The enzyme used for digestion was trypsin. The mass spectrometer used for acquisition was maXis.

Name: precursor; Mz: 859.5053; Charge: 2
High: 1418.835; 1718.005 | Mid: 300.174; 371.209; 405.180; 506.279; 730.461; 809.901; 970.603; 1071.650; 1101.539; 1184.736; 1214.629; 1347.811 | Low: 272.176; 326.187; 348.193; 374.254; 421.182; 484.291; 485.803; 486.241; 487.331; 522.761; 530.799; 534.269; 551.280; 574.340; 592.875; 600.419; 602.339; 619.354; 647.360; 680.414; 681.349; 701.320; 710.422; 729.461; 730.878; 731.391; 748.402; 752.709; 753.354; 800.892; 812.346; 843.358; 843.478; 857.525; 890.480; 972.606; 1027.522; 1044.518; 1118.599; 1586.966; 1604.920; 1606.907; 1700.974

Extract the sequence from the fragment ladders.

With m/z 859.5053 and charge 2+, the precursor has a neutral mass of 1716.996 Da.

y series, C-terminal end first, starting from the mass of water plus a proton (19.018):
y 374.254: +355.236 = an unresolved gap
y 487.331: +113.077 = L/I
y 600.419: +113.088 = L/I
y 729.461: +129.042 = E
y 857.525: +128.064 = Q
y 970.603: +113.078 = L/I
y 1071.650: +101.047 = T
y 1184.736: +113.086 = L/I
y 1347.811: +163.075 = Y
y 1418.835: +71.024 = A
y 1604.920: +186.085 = W
Final y -> MH+: 113.08 = L/I

In the b series, reading runs from the N-terminus and begins at a proton (1.007):
b2 300.174: +299.167 = a gap that fits L/I + W (order open)
b3 371.209: +71.035 = A
b4 534.269: +163.060 = Y
b5 647.360: +113.091 = L/I
b6 748.402: +101.042 = T
b 1118.599: +370.197 = an unresolved gap

Putting the steps together: LWAYLTLQELL<gap 355.236>. This is not a full sequence. Read L as L or I.

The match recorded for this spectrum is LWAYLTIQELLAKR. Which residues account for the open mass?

355.236: AKR, 355.233 by calculation
The whole peptide comes to 1716.993 Da, against 1716.996 measured.

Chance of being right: 0.99
Assignments: 374.25: y(3)+ +AKR | 487.33: y(4)+ +L | 600.42: y(5)+ +L | 729.46: y(6)+ +E | 857.53: y(7)+ +Q | 970.60: y(8)+ +I | 485.80: y(8)++ | 1071.65: y(9)+ +T | 1184.74: y(10)+ +L | 592.88: y(10)++ | 1347.81: y(11)+ +Y | 1418.84: y(12)+ +A | 1604.92: y(13)+ +W | 300.17: b(2)+ +LW | 371.21: b(3)+ +A | 534.27: b(4)+ +Y | 647.36: b(5)+ +L | 748.40: b(6)+ +T | 1118.60: b(9)+ +IQE | 843.48: b(7)-H2O+ | 1214.63: b(10)-NH3+ | 272.18: a(2)+ | 506.28: a(4)+ | 1718.01: p+ | 348.19: internal AYL